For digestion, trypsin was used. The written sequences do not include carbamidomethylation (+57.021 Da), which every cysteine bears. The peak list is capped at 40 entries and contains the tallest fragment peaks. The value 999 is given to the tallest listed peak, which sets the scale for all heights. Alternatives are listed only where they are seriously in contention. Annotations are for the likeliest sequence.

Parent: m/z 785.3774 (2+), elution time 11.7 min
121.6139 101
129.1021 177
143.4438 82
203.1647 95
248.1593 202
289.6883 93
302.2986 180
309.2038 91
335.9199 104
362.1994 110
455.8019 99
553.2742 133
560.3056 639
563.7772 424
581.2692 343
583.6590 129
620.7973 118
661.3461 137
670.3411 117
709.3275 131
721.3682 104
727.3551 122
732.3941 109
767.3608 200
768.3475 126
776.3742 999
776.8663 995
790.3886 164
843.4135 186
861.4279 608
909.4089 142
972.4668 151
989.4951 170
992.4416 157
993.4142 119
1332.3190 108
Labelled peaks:
- y2+, 248.1593
- y3+, 362.1994
- y5+, 560.3056
- y6+, 661.3461
- y7+, 790.3886
- y8+, 861.4279
- y9+, 989.4951
- y10++, 563.7772
- y11++, 620.7973
- y12++, 670.3411
- b5+, 581.2692
- b6+, 709.3275
- b8+, 909.4089
- y1-H2O+, 129.1021
- y8-H2O+, 843.4135
- y9-NH3+, 972.4668
- b9-H2O+, 992.4416
- b9-NH3+, 993.4142
- a5+, 553.2742
- precursor-H2O++, 776.3742
- precursor-NH3++, 776.8663
First choice: ETVNHQAETPTNTK (almost certain)
Mods: none
Chemical formula: C64H104N20O26
Monoisotopic mass: 1568.7431 Da
Precursor mass error: -1.8 ppm
Matched intensity: 78%
Backbone bonds with an ion: 10 of 13
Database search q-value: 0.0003
Precursor neutral mass: 1568.740 Da